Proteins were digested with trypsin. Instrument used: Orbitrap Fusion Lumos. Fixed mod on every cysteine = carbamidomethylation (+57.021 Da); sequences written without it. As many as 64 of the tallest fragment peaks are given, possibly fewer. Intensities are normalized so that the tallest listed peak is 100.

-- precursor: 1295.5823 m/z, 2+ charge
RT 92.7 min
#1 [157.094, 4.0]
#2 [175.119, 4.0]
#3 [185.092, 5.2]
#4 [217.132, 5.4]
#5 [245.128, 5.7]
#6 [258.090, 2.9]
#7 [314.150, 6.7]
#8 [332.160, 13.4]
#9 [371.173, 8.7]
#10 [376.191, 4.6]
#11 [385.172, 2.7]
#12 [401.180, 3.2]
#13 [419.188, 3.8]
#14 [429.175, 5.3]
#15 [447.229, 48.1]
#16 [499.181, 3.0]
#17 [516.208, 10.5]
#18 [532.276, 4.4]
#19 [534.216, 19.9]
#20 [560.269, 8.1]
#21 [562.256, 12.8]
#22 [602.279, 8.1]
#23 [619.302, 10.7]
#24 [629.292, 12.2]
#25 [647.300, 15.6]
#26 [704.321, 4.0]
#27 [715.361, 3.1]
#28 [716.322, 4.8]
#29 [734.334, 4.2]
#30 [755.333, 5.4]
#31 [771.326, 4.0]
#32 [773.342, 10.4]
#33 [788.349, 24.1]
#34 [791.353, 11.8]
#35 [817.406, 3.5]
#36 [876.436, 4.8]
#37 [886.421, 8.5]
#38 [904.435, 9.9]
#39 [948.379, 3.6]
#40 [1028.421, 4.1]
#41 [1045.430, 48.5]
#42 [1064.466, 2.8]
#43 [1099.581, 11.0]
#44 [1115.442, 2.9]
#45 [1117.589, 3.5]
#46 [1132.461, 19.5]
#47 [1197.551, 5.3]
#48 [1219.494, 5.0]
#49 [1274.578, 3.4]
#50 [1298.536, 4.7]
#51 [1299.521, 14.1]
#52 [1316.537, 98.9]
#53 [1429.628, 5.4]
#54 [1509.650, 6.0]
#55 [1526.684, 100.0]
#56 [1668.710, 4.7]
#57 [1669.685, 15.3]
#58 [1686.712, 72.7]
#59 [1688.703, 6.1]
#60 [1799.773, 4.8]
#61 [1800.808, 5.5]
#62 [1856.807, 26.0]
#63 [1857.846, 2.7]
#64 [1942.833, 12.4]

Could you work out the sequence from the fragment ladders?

The precursor's neutral mass is 2589.150 Da, given m/z 1295.5823 and charge 2+.

From the C-terminus, the y series, with water plus one proton (19.018) as its origin:
y1 175.119: +156.101 = R
y3 376.191: +201.072 = a gap that may be N + S (this step gives no order)
y4 447.229: +71.038 = A
y5 562.256: +115.027 = D
y7 788.349: +226.093 = a gap that may be E + P (this step gives no order)
y8 948.379: +160.030 = C(+57.02)
y9 1045.430: +97.051 = P
y10 1132.461: +87.031 = S
y11 1219.494: +87.033 = S
y12 1316.537: +97.043 = P
y13 1429.628: +113.091 = L/I
y14 1526.684: +97.056 = P
y15 1686.712: +160.028 = C(+57.02)
y17 1856.807: +170.095 = a gap that may be A + V, or G + L/I (this step gives no order)
The last y ion falls 733.35 short of MH+, which corresponds to a gap (residues unknown)

b series, read from the N-terminus, starting from a proton (1.007):
b2 185.092: +184.085 = a gap that may be P + S (this step gives no order)
b3 332.160: +147.068 = F
b4 419.188: +87.028 = S
b5 534.216: +115.028 = D
b6 647.300: +113.084 = L/I
b7 734.334: +87.034 = S
b8 791.353: +57.019 = G
b9 904.435: +113.082 = L/I
b10 1064.466: +160.031 = C(+57.02)

Together the steps give (184.085 Da)FSDLSGLCPLPSSPC(226.093 Da)DA(201.072 Da)R, with each open stretch written as its mass. L stands for leucine or isoleucine, which have the same mass.

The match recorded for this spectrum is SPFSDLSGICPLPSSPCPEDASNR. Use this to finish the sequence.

The gap of 184.085 is SP, calculated 184.085.
The gap of 226.093 is PE, calculated 226.095.
The gap of 201.072 is SN, calculated 201.075.
Peptide mass: 2589.148 Da (calculated).

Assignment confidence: 0.99
Fragment assignments: 157.094 a_2, 175.119 y_1, 185.092 b_2, 217.132 int(PF-CO), 245.128 int(PF), 258.090 int(CP), 314.150 b_3-H2O, 332.160 b_3, 371.173 int(ICP), 376.191 y_3, 401.180 b_4-H2O, 419.188 b_4, 447.229 y_4, 516.208 b_5-H2O, 534.216 b_5, 560.269 int(PFSDL), 562.256 y_5, 619.302 a_6, 629.292 b_6-H2O, 647.300 b_6, 716.322 b_7-H2O, 734.334 b_7, 755.333 y_14-NH3²⁺, 771.326 y_7-NH3, 773.342 b_8-H2O, 788.349 y_7, 791.353 b_8, 876.436 a_9, 886.421 b_9-H2O, 904.435 b_9, 948.379 y_8, 1045.430 y_9, 1064.466 b_10, 1115.442 y_10-NH3, 1132.461 y_10, 1219.494 y_11, 1298.536 y_12-H2O, 1299.521 y_12-NH3, 1316.537 y_12, 1429.628 y_13, 1509.650 y_14-NH3, 1526.684 y_14, 1668.710 y_15-H2O, 1669.685 y_15-NH3, 1686.712 y_15, 1856.807 y_17